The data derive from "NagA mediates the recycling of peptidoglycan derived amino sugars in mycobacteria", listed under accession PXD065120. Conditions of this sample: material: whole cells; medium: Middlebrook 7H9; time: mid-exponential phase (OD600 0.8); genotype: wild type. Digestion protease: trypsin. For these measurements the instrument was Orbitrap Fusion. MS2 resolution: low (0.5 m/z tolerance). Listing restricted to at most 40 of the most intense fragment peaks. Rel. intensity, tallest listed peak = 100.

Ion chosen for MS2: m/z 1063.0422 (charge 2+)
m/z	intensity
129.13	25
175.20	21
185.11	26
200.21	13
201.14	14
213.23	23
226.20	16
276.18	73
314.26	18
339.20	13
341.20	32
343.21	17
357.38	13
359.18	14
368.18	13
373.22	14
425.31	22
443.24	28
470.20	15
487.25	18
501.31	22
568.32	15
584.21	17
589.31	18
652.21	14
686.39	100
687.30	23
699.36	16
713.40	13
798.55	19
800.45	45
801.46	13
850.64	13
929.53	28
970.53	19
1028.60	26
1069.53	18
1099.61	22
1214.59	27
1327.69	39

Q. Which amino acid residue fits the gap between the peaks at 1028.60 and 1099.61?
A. Gap 71.01: alanine (A), residue mass 71.04.

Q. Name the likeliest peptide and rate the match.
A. LVTEQQVLDAVENPPTDTR
Certainty: very strong, 99%

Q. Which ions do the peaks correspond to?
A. 686.39 = y6, 276.18 = y2, 800.45 = y7, 1327.69 = y12, 929.53 = y8, 443.24 = b4, 1214.59 = y11, 185.11 = a2, 1028.60 = y9, 687.30 = y6 isotope, 213.23 = b2, 1099.61 = y10, 425.31 = b4-H2O, 175.20 = y1, 798.55 = b7, 314.26 = b3, 589.31 = y5, 699.36 = b6, 373.22 = y3-H2O, 801.46 = y7 isotope